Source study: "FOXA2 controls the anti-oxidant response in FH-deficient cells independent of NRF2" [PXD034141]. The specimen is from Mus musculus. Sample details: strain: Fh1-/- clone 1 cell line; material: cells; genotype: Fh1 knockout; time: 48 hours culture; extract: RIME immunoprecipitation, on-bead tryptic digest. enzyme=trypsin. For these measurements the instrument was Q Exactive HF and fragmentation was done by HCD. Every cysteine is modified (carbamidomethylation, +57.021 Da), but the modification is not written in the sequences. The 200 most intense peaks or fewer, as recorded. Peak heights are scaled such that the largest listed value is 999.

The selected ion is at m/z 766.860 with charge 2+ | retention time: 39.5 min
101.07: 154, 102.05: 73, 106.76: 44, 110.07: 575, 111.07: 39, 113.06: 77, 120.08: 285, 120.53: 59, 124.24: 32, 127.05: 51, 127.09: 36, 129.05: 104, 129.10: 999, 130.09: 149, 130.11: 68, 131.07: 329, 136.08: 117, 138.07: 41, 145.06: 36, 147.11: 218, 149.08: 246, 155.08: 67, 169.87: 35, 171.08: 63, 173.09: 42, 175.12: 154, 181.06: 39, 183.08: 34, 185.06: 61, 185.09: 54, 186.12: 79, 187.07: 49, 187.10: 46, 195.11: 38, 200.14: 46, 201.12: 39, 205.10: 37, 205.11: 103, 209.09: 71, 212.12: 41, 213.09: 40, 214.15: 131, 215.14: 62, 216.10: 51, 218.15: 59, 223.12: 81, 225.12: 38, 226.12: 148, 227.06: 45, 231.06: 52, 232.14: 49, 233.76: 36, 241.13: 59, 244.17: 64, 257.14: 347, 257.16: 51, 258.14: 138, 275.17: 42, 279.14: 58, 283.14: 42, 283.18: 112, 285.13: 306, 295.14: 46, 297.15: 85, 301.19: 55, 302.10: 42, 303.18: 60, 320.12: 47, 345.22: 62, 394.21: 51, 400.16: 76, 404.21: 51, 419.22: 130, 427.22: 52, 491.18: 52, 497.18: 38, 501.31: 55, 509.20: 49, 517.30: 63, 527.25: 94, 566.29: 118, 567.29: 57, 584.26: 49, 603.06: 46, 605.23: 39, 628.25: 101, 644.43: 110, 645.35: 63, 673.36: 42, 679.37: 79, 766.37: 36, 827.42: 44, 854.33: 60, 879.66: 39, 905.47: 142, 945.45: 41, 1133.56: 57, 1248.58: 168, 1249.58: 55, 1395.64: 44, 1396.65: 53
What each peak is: 101.07: imm. Q | 102.05: imm. E | 110.07: imm. H | 111.07: imm. H isotope | 120.08: imm. F | 129.10: y1-H2O+ | 130.09: y1-NH3+ | 130.11: y1-H2O+ isotope | 147.11: y1+ | 257.14: a2+ | 257.16: y2-H2O+ | 258.14: a2+ isotope | 275.17: y2+ | 285.13: b2+ | 400.16: b3+ | 419.22: y4+ | 497.18: b4-NH3+ | 566.29: y5+ | 567.29: y5+ isotope | 628.25: b5+ | 679.37: y6+ | 854.33: b7+ | 905.47: y8+ | 1133.56: y10+ | 1248.58: y11+ | 1249.58: y11+ isotope | 1395.64: y12+ | 1396.65: y12+ isotope
Peptide matches:
- HFN(deam)NNPEIFGSQK 98%
Modified residues: deamidation on N3
Elemental formula: C68H97N19O22
Monoisotopic mass: 1531.7056 Da
Bonds covered: 9 of 12
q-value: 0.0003
Source protein: RNA-binding protein 28 (Rbm28, Q8CGC6)
Position in protein: 549-561
Organism: Mus musculus
Neutral mass: 1531.705 Da
Stretches of unproven order: P6-E7, G10-S11